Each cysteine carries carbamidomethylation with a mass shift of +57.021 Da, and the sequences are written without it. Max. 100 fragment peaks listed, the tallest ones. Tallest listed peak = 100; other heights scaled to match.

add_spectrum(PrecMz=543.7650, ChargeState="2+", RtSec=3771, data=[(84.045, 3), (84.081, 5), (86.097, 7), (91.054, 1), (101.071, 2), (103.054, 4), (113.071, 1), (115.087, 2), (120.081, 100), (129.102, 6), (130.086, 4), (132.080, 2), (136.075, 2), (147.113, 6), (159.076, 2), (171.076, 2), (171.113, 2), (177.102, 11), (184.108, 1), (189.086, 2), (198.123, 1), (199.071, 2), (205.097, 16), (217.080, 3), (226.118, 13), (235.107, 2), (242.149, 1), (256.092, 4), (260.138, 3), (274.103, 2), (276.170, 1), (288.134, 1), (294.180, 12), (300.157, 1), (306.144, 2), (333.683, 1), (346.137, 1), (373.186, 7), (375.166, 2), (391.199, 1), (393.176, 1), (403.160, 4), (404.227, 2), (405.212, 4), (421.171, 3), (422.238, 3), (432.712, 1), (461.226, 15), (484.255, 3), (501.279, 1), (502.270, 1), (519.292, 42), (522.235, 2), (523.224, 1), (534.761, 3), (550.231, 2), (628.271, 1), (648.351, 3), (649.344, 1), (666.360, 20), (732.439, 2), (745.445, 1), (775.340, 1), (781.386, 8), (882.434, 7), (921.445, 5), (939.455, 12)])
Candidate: FGTDFPQFK, probability 0.99
Backbone bonds with an ion: 8 of 8
Order taken from the database: none
Ions assigned:
84.045: imm Q-NH3
84.081: imm K-NH3
101.071: imm Q
120.081: imm F
129.102: y1-H2O
130.086: y1-NH3
147.113: y1
159.076: internal-GT
177.102: a2
189.086: internal-TD-CO
198.123: internal-PQ-CO
199.071: internal-TD-H2O
205.097: b2
217.080: internal-TD
226.118: internal-PQ
256.092: internal-GTD-H2O
274.103: internal-GTD
276.170: y2-H2O
288.134: b3-H2O
294.180: y2
306.144: b3
333.683: y5++
373.186: internal-FPQ
391.199: y6++
393.176: a4
403.160: b4-H2O
404.227: y3-H2O
405.212: y3-NH3
421.171: b4
422.238: y3
432.712: y7-H2O++
461.226: y8-H2O++
501.279: y4-H2O
502.270: y4-NH3
519.292: y4
534.761: precursor-H2O++
550.231: b5-H2O
666.360: y5
775.340: b7-H2O
781.386: y6
882.434: y7
921.445: y8-H2O
939.455: y8

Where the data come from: The origin of the sample is Segatella baroniae B14. Experimental condition: strain: B14; material: cells; medium: M2-B. Proteolysis: trypsin. Measured on Q Exactive HF (HCD).